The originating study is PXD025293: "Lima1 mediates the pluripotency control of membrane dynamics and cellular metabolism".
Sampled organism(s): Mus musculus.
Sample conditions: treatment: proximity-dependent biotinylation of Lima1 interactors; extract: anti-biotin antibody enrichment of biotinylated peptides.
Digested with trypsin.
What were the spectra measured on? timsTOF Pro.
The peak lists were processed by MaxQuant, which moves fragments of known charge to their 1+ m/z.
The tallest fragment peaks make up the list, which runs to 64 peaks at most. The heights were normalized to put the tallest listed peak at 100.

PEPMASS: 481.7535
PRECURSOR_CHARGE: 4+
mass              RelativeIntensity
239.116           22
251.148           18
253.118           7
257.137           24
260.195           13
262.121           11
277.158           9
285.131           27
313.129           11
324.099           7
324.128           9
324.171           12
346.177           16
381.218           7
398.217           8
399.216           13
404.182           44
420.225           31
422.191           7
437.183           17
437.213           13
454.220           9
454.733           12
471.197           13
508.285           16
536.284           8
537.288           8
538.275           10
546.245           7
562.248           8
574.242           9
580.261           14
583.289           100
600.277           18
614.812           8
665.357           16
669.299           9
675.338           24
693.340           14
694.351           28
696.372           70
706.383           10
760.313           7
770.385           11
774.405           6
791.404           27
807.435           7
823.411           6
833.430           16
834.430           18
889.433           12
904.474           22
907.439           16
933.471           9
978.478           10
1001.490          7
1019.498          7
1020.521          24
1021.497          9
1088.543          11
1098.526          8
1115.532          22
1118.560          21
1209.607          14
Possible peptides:
  IHFHTGLVDAHLYC[Carbamidomethyl]LK | 99%
Formula: C89H134N24O22S | Calculated mass: 1922.9825 Da | Mass error: +1.2 ppm | Backbone bonds with an ion: 12 of 15 | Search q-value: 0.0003 | Taxon: Mus musculus | Order taken from the database: I1-H2, H4-G6
Fragment matches:
260.195  y2
420.225  y3
583.289  y4
696.372  y5
833.430  y6
904.474  y7
1019.498  y8
1118.560  y9
251.148  b2
398.217  b3
693.340  b6
1020.521  b9
614.812  b11++
889.433  b15++
1001.490  y8-H2O
675.338  b6-H2O
324.128  int DAH
422.191  int HFH
437.183  int LYC[Carbamidomethyl]
437.213  int DAHL
574.242  int HLYC[Carbamidomethyl]